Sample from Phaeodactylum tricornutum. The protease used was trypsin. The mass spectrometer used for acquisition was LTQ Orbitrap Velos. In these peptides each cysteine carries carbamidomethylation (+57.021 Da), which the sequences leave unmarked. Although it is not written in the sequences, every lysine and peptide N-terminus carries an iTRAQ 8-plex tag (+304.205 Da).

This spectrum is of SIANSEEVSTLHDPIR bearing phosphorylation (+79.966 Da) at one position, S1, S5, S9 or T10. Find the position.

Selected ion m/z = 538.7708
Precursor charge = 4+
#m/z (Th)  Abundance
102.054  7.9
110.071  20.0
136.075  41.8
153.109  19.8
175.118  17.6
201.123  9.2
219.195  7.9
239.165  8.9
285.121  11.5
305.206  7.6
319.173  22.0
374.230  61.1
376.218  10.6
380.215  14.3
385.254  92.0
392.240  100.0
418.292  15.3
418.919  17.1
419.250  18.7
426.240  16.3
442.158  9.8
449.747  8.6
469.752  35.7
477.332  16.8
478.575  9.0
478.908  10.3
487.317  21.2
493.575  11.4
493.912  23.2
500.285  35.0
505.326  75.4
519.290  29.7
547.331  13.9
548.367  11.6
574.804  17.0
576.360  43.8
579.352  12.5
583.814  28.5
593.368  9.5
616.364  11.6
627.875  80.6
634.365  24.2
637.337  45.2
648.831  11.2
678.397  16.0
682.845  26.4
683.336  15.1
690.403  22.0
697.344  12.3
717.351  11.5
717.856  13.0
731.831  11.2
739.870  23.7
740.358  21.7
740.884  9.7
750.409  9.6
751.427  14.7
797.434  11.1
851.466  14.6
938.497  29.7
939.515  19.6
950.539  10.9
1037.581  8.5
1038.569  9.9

The peptide is SIANS(ph)EEVSTLHDPIR, with the modification on S5. b1 at 392.240, b2 at 505.326 and b3 at 576.360 can be matched with the modification on S5, but not with it on S1. Judged by y8^2+ at 469.752, y9^2+ at 519.290 and y8 at 938.497, the fit is to S5 and not to S9. Ion evidence (y8^2+ at 469.752, y9^2+ at 519.290 and y8 at 938.497) fits S5, not T10.

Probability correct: 99%
Matched peaks: y1 +R (175.118); y3 +PI (385.254); y4 +D (500.285); y5 +H (637.337); y5^2+ (319.173); y6 +L (750.409); y7 +T (851.466); y7^2+ (426.240); y8 +S (938.497); y8^2+ (469.752); y9 +V (1037.581); y9^2+ (519.290); y10^2+ +E (583.814); y12^2+ +S(ph)E (731.831); b1 +S (392.240); b2 +I (505.326); b3 +A (576.360); b4 +N (690.403); y10-18^2+ (574.804); y12-98^2+ (682.845); y13-98^2+ (739.870); b2-18 (487.317); a2 (477.332); a3 (548.367); immonium E (102.054); immonium H (110.071)